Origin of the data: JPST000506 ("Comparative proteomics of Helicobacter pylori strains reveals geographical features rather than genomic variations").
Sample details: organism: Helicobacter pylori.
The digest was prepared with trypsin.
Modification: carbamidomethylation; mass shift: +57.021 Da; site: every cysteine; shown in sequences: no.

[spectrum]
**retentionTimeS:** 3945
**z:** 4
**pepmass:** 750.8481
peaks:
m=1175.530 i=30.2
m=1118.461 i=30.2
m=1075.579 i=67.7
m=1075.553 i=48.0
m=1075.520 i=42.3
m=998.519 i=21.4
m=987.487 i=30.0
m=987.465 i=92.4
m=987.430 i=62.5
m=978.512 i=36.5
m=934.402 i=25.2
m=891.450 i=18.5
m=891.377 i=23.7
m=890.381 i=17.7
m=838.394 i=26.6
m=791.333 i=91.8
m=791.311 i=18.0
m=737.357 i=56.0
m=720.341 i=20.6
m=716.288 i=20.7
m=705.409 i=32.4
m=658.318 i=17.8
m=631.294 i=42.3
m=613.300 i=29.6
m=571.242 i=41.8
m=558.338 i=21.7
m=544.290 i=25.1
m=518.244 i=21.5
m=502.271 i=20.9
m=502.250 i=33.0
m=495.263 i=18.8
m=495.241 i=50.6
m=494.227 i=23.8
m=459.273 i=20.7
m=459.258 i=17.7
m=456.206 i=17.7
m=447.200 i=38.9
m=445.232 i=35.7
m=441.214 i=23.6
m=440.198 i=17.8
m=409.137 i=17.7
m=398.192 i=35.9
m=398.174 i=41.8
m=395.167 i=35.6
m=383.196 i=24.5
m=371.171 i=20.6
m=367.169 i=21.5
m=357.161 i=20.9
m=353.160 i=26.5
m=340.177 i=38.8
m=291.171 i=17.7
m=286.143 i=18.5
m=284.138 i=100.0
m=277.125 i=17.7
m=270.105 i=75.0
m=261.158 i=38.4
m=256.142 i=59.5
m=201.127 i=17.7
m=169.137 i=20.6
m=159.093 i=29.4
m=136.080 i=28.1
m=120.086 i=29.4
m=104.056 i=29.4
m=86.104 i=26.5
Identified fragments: 291.17 [y3 +GSK], 445.23 [y5 +PG], 502.27 [y6 +G], 631.29 [y7 +E], 791.33 [y8 +C], 987.47 [y10 +PV], 494.23 [y10++], 1175.53 [y12 +GM], 261.16 [b2 +LF], 544.29 [b4 +PW], 613.30 [y7-H2O], 270.11 [internal PGD], 357.16 [internal PVC], 447.20 [internal PWY], 737.36 [internal PWNPIE], 159.09 [imm. W]
Suggested sequence: LFPWNPIEPWYPGDLGMPVCEGPGGSK - high
Modifications: only the fixed ones
Molecular formula: C140H198N32O38S2
Calculated mass: 2999.3986 Da
Matched intensity: 31%
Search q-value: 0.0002
Source protein: Formamidase (amiF, O25836)
Location: 134-160
Precursor neutral mass: 2999.363 Da